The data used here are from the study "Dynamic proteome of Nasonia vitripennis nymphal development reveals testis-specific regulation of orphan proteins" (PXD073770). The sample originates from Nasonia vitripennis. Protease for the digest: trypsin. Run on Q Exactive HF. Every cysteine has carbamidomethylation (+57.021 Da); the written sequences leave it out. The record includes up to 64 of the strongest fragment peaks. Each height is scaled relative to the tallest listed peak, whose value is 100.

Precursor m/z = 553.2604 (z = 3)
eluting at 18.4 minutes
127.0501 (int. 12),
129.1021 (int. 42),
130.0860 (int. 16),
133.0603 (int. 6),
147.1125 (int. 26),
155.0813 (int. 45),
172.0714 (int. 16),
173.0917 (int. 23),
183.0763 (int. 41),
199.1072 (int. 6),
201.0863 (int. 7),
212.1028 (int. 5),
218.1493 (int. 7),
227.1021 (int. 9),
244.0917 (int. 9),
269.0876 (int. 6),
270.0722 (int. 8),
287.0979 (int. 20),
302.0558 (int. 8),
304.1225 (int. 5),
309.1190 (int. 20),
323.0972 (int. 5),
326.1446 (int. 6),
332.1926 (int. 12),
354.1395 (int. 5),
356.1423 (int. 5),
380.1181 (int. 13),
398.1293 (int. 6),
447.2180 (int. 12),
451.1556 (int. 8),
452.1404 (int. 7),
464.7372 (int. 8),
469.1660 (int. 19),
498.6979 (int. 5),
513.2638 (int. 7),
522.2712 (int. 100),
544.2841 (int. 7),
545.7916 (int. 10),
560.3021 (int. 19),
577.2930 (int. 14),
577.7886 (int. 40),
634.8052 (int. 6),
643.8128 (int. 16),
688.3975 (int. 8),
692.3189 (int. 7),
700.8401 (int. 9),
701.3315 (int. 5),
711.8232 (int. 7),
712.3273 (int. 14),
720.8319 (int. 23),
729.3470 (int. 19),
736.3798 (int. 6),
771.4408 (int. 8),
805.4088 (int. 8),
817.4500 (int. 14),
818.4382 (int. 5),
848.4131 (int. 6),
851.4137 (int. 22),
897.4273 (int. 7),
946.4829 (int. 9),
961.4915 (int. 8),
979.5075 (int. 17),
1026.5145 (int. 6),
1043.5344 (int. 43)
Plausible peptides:
#1 EAGNDQPEEKLDNAK, probability 0.99
PTMs: none
Chemical formula: C67H108N20O29
Calculated mass: 1656.7591 Da
Error: +0.2 ppm
Intensity explained: 66%
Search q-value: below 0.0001
Protein: Plastin-2 (A0A7M7H9A6)
Protein positions: 563-577
Organism: Nasonia vitripennis
Neutral mass: 1656.759 Da
Identified fragments:
522.2712 → y9^2+
1043.5344 → y9
129.1021 → y1-H2O
183.0763 → b2-H2O
577.7886 → y10-NH3^2+
147.1125 → y1
173.0917 → a2
720.8319 → y13-NH3^2+
287.0979 → internal GND
560.3021 → y5
469.1660 → b5-H2O
729.3470 → y13^2+
130.0860 → y1-NH3
172.0714 → internal GN
643.8128 → y11^2+
577.2930 → y10-H2O^2+
332.1926 → y3
447.2180 → y4
700.8401 → y12^2+
244.0917 → internal DQ
946.4829 → y8
227.1021 → internal PE
688.3975 → y6
464.7372 → y8-H2O^2+
692.3189 → y12-NH3^2+
218.1493 → y2
513.2638 → y9-H2O^2+
201.0863 → b2
199.1072 → internal PE-CO
1026.5145 → y9-NH3
634.8052 → y11-H2O^2+
356.1423 → internal PEE
354.1395 → b4-H2O